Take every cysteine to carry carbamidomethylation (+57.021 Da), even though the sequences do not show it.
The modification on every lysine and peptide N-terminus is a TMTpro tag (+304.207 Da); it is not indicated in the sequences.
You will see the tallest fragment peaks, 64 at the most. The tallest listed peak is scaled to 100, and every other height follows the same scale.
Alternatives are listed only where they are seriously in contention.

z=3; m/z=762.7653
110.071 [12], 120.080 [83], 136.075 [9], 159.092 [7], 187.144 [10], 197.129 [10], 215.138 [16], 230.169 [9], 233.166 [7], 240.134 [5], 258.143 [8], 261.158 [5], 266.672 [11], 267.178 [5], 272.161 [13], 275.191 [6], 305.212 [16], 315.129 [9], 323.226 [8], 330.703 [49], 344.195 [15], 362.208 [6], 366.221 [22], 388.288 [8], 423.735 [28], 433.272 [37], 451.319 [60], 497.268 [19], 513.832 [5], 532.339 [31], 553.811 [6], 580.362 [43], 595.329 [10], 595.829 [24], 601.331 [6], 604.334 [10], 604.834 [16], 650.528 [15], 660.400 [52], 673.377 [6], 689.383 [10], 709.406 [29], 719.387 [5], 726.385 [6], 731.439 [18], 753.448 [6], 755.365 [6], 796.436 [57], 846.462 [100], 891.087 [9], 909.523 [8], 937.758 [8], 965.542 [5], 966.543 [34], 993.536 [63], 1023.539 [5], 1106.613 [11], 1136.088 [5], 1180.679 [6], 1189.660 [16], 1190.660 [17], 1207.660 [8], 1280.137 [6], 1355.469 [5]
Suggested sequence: QVQADFITLGLSEEK
Confidence in the match: very high, 99%
Chemical formula: C90[13C]14H170N20[15N]4O32
Calculated mass: 2285.2764 Da
Share of listed intensity explained: 69%
Backbone bonds with an ion: 14 of 14
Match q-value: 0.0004
Order taken from the database: none
Identified fragments:
120.08 → F immonium
187.14 → int(IT-CO)
197.13 → int(IT-H2O)
215.14 → int(IT)
233.17 → int(FI-CO)
240.13 → int(GLS-H2O)
258.14 → int(GLS)
261.16 → int(FI)
272.16 → int(TLG)
305.21 → tag ion
315.13 → int(QAD)
344.20 → int(FIT-H2O)
362.21 → int(FIT)
433.27 → b1
451.32 → y1
532.34 → b2
580.36 → y2
660.40 → b3
709.41 → y3
731.44 → b4
796.44 → y4
846.46 → b5
909.52 → y5
965.54 → a6
966.54 → y6
993.54 → b6
1106.61 → b7
1180.68 → y8
1189.66 → b8-H2O
1190.66 → b8-H2O 13C
1207.66 → b8

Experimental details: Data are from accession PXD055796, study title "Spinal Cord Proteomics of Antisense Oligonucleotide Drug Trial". The analysed material came from Homo sapiens. Digestion enzyme: trypsin. Fragmentation: HCD; instrument: Orbitrap Astral.